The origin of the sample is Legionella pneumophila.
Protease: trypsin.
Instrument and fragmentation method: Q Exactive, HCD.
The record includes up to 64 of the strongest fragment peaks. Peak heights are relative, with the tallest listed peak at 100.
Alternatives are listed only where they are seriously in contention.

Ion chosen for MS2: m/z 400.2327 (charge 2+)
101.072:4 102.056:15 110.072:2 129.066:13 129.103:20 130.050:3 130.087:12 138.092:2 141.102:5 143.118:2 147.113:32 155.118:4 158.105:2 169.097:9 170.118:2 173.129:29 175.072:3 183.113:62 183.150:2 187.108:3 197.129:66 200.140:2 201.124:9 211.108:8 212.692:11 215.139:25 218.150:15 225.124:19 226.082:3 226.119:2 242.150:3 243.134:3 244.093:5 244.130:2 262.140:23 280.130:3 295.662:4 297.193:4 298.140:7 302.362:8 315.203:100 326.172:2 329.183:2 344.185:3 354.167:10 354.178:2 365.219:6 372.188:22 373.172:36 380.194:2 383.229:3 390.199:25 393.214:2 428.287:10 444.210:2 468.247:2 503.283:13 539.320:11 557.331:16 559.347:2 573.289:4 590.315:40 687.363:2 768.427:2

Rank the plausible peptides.
1) EIEIPAK, 0.99

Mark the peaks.
147.113 (y1) | 218.150 (y2) | 315.203 (y3) | 428.287 (y4) | 557.331 (y5) | 243.134 (b2) | 129.103 (y1-H2O) | 130.087 (y1-NH3) | 200.140 (y2-H2O) | 201.124 (y2-NH3) | 297.193 (y3-H2O) | 539.320 (y5-H2O) | 225.124 (b2-H2O) | 354.167 (b3-H2O) | 102.056 (a1) | 215.139 (a2) | 344.185 (a3)

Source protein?
Succinate dehydrogenase iron-sulfur subunit (JBJ86_08280, A0AAN5PJA6), residues 28 to 34 (shared; other genes: 1).

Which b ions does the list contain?
b2.